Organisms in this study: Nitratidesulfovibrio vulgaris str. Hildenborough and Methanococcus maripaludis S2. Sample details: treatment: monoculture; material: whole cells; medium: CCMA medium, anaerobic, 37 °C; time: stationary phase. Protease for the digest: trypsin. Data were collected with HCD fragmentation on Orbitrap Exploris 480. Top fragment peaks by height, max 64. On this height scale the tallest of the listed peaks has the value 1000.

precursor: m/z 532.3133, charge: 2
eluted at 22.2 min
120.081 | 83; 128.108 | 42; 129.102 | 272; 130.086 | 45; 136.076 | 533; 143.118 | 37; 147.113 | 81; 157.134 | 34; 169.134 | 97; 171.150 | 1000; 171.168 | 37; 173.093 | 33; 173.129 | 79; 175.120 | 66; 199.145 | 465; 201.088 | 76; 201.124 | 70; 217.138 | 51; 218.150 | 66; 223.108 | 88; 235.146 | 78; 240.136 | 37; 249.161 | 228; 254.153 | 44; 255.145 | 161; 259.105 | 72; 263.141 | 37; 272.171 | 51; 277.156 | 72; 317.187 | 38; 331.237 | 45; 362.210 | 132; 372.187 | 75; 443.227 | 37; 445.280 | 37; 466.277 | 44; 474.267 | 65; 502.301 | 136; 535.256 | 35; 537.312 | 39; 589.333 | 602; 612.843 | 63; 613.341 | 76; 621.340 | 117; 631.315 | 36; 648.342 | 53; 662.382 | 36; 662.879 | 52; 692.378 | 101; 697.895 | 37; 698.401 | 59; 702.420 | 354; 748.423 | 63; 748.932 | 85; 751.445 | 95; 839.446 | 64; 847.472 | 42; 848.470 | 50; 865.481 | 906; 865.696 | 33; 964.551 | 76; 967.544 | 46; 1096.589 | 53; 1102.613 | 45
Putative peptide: VVYLSGNLAK [0.99]
Molecular formula: C49H82N12O14
Theoretical neutral mass: 1062.6073 Da
Error: +4.4 ppm
Share of listed intensity explained: 70%
Bonds covered: 9 of 9
Protein match: Phosphoribosylformylglycinamidine synthase subunit PurL (purL, Q6M0T9)
Location: 126-135
Taxon: Methanococcus maripaludis
Precursor neutral mass: 1062.612 Da
Order not fixed by the main ion series: none
Explained peaks:
120.081 | 83 unknown; 128.108 | 42 unknown; 129.102 | 272 y1-H2O; 130.086 | 45 y1-NH3; 136.076 | 533 imm Y; 143.118 | 37 unknown; 147.113 | 81 y1; 157.134 | 34 unknown; 169.134 | 97 unknown; 171.150 | 1000 a2; 171.168 | 37 unknown; 173.093 | 33 unknown; 173.129 | 79 unknown; 175.120 | 66 unknown; 199.145 | 465 b2; 201.088 | 76 unknown; 201.124 | 70 y2-NH3; 217.138 | 51 unknown; 218.150 | 66 y2; 223.108 | 88 unknown; 235.146 | 78 int VY-CO; 240.136 | 37 unknown; 249.161 | 228 int YL-CO; 254.153 | 44 unknown; 255.145 | 161 unknown; 259.105 | 72 int SGN; 263.141 | 37 int VY; 272.171 | 51 unknown; 277.156 | 72 int YL; 317.187 | 38 unknown; 331.237 | 45 y3; 362.210 | 132 b3; 372.187 | 75 int LSGN; 443.227 | 37 unknown; 445.280 | 37 y4; 466.277 | 44 unknown; 474.267 | 65 y9-NH3 2+; 502.301 | 136 y5; 535.256 | 35 unknown; 537.312 | 39 unknown; 589.333 | 602 y6; 612.843 | 63 unknown; 613.341 | 76 unknown; 621.340 | 117 unknown; 631.315 | 36 unknown; 648.342 | 53 unknown; 662.382 | 36 unknown; 662.879 | 52 unknown; 692.378 | 101 unknown; 697.895 | 37 unknown; 698.401 | 59 unknown; 702.420 | 354 y7; 748.423 | 63 unknown; 748.932 | 85 unknown; 751.445 | 95 unknown; 839.446 | 64 unknown; 847.472 | 42 y8-H2O; 848.470 | 50 unknown; 865.481 | 906 y8; 865.696 | 33 unknown; 964.551 | 76 y9; 967.544 | 46 unknown; 1096.589 | 53 unknown; 1102.613 | 45 unknown
Likely interfering peptide: VTAVKEKFAFAERV, 3+, precursor 532.30. Ions: 621.340 -> y5, 692.378 -> y6, 839.446 -> y7, 967.544 -> y8, 1096.589 -> y9